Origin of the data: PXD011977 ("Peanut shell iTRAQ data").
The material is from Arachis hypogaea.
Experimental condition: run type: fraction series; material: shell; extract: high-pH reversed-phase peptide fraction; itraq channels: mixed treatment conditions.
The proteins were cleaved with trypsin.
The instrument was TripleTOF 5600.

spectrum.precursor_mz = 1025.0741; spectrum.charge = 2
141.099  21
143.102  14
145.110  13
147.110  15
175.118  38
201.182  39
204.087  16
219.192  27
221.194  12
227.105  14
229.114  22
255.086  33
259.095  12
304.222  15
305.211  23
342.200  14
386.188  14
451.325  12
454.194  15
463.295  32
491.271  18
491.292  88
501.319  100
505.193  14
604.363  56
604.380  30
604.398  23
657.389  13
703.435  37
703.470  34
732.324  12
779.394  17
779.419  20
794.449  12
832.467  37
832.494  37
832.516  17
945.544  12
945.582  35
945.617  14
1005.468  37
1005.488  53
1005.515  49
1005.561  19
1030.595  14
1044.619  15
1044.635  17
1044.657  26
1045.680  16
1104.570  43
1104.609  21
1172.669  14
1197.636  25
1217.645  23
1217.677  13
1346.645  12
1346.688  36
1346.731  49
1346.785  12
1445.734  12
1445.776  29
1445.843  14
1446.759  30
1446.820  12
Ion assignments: y1 175.118 | y4 501.319 | y6 779.394 | y8 1005.488 | y9 1104.570 | y10 1217.645 | y11 1346.688 | y12 1445.776 | b1 491.292 | b2 604.380 | b3 703.435 | b4 832.494 | b5 945.582 | b6 1044.635 | a1 463.295 | int LVE 342.200 | int PEYD 505.193 | int PEYDNI 732.324 | whole tag 305.211
Best match: [iTRAQ8plex]-WLVEIVPEYDNIVR
Assignment confidence: 99%
Modifications: an iTRAQ 8-plex tag on the N-terminus; Molecular formula: C89[13C]7H149N22[15N]O26; Precursor mass error: +4.3 ppm; Explained intensity: 42%; Bonds covered: 9 of 13